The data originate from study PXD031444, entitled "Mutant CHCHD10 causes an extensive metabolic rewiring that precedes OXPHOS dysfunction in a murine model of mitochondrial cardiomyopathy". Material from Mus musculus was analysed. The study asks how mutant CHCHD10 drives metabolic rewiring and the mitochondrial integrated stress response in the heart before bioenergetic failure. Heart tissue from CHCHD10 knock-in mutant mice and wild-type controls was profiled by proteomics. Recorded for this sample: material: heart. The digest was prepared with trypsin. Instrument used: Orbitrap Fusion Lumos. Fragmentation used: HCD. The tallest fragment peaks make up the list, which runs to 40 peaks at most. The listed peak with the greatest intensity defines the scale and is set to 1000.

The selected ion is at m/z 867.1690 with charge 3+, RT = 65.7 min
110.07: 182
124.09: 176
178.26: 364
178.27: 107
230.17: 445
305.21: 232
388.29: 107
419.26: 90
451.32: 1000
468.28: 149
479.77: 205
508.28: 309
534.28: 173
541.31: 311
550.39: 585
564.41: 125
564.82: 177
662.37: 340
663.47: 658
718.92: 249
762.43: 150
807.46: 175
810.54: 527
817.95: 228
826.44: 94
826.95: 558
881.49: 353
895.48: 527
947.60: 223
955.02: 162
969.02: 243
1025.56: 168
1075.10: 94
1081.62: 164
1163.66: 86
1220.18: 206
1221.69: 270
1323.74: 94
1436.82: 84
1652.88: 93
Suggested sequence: [TMTpro]-NDK[TMTpro]DIELSEHFLVK[TMTpro], probability 0.99
Modifications: a TMTpro tag on the N-terminus, a TMTpro tag on K3 and a TMTpro tag on K14; Elemental formula: C99[13C]21H194N22[15N]6O34; Calculated mass: 2598.4839 Da; Explained intensity: 67%; From protein: Myomesin 2 (Myom2, Q14BI5); Location: 1381-1394; Organism: Mus musculus
What each peak is:
- immonium H, 110.07
- intact tag, 305.21
- b1, 419.26
- y1, 451.32
- b2, 534.28
- b4^2+, 541.31
- y2, 550.39
- b6^2+, 662.37
- y3, 663.47
- b7^2+, 718.92
- b8^2+, 762.43
- y4, 810.54
- b9-H2O^2+, 817.95
- b9^2+, 826.95
- b10^2+, 895.48
- y5, 947.60
- b11^2+, 969.02
- b12^2+, 1025.56
- b13^2+, 1075.10
- b4, 1081.62
- b6, 1323.74
- b7, 1436.82
- b9, 1652.88